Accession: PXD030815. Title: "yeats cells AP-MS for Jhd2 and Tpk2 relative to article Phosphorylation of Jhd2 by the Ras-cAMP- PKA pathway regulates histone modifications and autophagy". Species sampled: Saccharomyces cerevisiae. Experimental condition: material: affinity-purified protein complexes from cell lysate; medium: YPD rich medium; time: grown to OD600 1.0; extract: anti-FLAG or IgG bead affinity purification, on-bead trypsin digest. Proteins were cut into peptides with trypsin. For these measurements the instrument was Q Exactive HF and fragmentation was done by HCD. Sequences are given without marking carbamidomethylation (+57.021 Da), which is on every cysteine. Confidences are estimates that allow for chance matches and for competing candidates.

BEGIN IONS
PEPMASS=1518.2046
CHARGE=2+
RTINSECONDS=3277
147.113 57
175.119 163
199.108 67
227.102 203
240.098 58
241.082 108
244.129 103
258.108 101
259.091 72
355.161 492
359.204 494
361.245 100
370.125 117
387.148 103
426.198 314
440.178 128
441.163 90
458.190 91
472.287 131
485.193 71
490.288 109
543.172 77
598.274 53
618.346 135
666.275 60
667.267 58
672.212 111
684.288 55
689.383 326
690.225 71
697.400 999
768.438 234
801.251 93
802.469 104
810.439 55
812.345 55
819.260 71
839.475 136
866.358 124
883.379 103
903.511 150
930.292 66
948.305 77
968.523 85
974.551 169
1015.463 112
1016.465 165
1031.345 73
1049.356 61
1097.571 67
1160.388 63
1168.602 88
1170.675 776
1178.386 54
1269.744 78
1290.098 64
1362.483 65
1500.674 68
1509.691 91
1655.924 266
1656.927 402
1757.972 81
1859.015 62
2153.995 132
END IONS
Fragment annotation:
y11 1170.675
y16 isotope 1656.927
y6 689.383
y16 1655.924
y9 974.551
y8 903.511
y5 618.346
b7-H2O 672.212
y4 490.288
y7 802.469
y3 361.245
b8-H2O 801.251
precursor-NH3++ 1509.691
y12 1269.744
b6-H2O 543.172
b9 948.305
b10-H2O 1031.345
b7 690.225
b8 819.260
b9-H2O 930.292
b13-H2O 1362.483
b11-H2O 1160.388
b10 1049.356
y1 147.113
Ranked matches:
#1 GSGEDDEEETETTPTSTVPVATIAQETLK, confident
Modified residues: none; Theoretical neutral mass: 3034.3990 Da; Error: -1.4 ppm; Intensity explained: 38%; Bond coverage: 15 of 28; Organism: Saccharomyces cerevisiae; Residues whose order the peaks leave open: G1-E7, E11-T13, P14-T17, P19-V20, T27-L28